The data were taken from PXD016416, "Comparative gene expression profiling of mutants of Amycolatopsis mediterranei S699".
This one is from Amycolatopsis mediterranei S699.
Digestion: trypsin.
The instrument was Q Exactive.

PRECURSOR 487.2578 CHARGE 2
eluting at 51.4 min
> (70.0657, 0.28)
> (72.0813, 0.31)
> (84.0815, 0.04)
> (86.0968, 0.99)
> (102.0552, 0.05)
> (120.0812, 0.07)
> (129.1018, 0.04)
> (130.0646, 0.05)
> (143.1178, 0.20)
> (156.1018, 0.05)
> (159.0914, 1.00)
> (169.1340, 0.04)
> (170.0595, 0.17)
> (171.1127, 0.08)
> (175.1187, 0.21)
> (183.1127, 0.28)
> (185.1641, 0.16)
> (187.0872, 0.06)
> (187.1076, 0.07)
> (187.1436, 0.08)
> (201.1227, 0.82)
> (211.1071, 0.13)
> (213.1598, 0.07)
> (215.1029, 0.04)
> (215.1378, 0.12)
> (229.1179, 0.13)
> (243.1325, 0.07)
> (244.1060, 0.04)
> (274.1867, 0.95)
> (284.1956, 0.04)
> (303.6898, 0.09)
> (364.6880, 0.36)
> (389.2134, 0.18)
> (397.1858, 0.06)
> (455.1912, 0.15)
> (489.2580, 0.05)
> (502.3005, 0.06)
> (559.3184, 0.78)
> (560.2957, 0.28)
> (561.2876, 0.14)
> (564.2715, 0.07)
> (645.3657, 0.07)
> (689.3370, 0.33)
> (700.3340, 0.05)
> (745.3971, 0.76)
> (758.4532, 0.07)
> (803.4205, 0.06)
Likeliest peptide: EVWGLDVR (very strong, 99%)
Modifications: none
Formula: C44H68N12O13
Calculated mass: 972.5029 Da
Matched intensity: 71%
Bond coverage: 6 of 7
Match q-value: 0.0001
Organism: Amycolatopsis mediterranei
Measured neutral mass: 972.501 Da
Peak assignments: 72.0813 (immonium V), 86.0968 (immonium L/I), 102.0552 (a1+), 143.1178 (int GL-CO), 159.0914 (immonium W), 171.1127 (int GL), 175.1187 (y1+), 187.1076 (int DV-CO), 201.1227 (a2+), 211.1071 (b2-H2O+), 215.1029 (int DV), 229.1179 (b2+), 244.1060 (int WG), 274.1867 (y2+), 364.6880 (y6-NH3++), 389.2134 (y3+), 397.1858 (b3-H2O+), 502.3005 (y4+), 559.3184 (y5+), 700.3340 (b6+), 745.3971 (y6+)